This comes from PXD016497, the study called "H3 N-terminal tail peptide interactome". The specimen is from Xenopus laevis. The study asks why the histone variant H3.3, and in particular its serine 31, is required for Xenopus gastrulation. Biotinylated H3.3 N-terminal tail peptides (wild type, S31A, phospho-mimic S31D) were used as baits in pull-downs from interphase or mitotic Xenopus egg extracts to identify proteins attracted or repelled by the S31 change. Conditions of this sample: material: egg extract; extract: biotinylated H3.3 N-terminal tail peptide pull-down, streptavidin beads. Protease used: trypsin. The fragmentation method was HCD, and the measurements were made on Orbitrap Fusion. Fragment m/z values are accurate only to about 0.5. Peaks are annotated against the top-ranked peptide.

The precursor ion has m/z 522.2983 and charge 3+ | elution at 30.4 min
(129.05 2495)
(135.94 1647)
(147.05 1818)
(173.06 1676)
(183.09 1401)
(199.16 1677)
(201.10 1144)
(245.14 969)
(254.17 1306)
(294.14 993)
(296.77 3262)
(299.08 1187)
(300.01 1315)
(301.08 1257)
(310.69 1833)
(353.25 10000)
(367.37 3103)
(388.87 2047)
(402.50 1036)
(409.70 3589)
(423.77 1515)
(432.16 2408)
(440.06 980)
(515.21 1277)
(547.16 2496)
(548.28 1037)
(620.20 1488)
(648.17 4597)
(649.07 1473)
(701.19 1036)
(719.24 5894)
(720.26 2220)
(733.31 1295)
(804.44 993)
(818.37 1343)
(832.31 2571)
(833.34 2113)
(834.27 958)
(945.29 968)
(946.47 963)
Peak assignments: 432.16 [y4], 547.16 [y5], 648.17 [y6], 719.24 [y7], 832.31 [y8], 945.29 [y9], 254.17 [b5^2], 620.20 [b6], 310.69 [b6^2], 733.31 [b7], 367.37 [b7^2], 423.77 [b8^2], 701.19 [y7-18], 548.28 [y5 M+1], 649.07 [y6 M+1], 720.26 [y7 M+1]
Sequence: HGKSPILIATDVASR
Confidence in the match: 99%
Modified residues: none | Elemental formula: C68H117N21O21 | Precursor error: -0.1 ppm | Explained intensity: 43% | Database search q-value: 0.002 | Order taken from the database: H1-P5, V12-R15